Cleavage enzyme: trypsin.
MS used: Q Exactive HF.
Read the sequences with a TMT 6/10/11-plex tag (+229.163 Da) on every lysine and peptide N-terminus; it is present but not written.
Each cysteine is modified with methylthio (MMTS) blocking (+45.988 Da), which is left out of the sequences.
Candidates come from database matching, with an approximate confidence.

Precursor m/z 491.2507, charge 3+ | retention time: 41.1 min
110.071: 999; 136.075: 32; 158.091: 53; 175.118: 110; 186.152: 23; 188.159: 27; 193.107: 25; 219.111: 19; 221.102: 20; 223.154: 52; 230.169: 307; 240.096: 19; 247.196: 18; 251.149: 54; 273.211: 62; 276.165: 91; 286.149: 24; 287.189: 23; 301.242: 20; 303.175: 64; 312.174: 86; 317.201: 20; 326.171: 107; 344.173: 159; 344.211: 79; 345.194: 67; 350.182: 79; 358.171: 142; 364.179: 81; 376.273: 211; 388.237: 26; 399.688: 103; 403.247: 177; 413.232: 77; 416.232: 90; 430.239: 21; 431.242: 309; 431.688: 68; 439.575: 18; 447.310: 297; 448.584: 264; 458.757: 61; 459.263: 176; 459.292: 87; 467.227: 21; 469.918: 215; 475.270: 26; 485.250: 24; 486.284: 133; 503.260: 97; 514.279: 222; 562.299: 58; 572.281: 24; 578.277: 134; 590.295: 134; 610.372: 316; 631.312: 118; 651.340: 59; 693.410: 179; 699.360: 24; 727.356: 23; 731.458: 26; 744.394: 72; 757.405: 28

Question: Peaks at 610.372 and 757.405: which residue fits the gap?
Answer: The residue mass of methionine (M) with oxidation is 147.035, which matches the gap of 147.033.

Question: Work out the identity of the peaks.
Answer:
* 376.273 = y1 +K
* 447.310 = y2 +A
* 610.372 = y3 +Y
* 757.405 = y4 +M(ox)
* 287.189 = b1 +G
* 344.211 = b2 +G
* 431.242 = b3 +S
* 578.277 = b4 +M(ox)
* 358.171 = b5²⁺ +H
* 431.688 = b6²⁺ +M(ox)
* 693.410 = y4-CH4SO
* 413.232 = b3-H2O
* 514.279 = b4-CH4SO
* 651.340 = b5-CH4SO
* 403.247 = a3
* 469.918 = parent-CH4SO³⁺
* 485.250 = parent-H2O³⁺
* 110.071 = immonium H
* 136.075 = immonium Y
* 230.169 = intact tag

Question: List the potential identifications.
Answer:
#1 GGSM(ox)HM(ox)YAK (0.99)

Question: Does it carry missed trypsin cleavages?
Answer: None.